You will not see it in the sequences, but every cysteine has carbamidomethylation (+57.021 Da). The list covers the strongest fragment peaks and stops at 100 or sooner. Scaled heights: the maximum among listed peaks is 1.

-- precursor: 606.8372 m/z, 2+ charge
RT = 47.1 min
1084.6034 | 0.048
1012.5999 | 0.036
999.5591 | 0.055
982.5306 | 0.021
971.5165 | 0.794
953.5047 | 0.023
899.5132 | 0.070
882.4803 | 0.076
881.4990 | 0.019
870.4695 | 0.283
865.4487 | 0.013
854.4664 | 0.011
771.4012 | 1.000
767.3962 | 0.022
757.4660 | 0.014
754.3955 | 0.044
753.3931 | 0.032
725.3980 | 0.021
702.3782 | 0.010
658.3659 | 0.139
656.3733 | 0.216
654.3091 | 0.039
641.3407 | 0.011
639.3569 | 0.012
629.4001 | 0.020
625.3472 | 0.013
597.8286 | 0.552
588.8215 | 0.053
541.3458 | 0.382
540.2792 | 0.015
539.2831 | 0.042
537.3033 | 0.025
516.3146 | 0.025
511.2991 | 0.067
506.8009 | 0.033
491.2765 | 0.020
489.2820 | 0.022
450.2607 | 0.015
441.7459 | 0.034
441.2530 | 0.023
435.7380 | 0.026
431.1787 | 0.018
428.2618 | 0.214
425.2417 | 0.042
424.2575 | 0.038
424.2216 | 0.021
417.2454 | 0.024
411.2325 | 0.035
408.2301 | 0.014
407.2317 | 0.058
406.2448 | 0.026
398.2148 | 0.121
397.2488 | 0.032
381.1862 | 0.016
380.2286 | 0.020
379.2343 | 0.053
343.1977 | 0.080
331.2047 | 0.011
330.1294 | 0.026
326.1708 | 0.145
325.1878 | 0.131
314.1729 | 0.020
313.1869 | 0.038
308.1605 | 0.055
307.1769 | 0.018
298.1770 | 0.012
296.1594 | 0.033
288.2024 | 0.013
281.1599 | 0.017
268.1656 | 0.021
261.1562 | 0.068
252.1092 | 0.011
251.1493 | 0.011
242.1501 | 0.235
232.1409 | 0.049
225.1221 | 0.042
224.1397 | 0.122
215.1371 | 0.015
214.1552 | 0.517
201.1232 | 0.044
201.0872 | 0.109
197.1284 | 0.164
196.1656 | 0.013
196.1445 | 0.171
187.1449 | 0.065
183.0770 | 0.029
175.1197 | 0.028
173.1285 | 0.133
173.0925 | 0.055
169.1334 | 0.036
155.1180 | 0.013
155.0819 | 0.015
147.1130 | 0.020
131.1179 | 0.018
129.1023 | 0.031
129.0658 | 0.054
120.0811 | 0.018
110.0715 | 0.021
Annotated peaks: 147.1130 (y1 +K), 261.1562 (y2 +N), 398.2148 (y3 +H), 511.2991 (y4 +I), 658.3659 (y5 +F), 899.5132 (y7 +QL), 450.2607 (y7^2), 1012.5999 (y8 +L), 506.8009 (y8^2), 201.0872 (b2 +EA), 314.1729 (b3 +L), 702.3782 (b6 +QLF), 129.1023 (y1-H2O), 381.1862 (y3-NH3), 641.3407 (y5-NH3), 882.4803 (y7-NH3), 441.7459 (y7-NH3^2), 183.0770 (b2-H2O), 296.1594 (b3-H2O), 424.2216 (b4-H2O), 537.3033 (b5-H2O), 173.0925 (a2), 597.8286 (precursor-H2O^2), 313.1869 (internal ALQ), 110.0715 (imm H), 120.0811 (imm F)
Best match: EALQLFIHNK (90%)
Explained intensity: 21% | Bonds covered: 7 of 9 | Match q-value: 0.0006 | Protein's organism: Mus musculus

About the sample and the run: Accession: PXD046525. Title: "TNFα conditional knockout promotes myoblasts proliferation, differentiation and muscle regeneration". The sample analysed here came from Mus musculus. The sample: material: primary myoblasts; genotype: floxed control (Tnf flox); time: 2 days differentiation; extract: cytoplasmic protein fraction. The proteins were cleaved with trypsin. Fragmentation was carried out by HCD, with Orbitrap Exploris 480 as the instrument.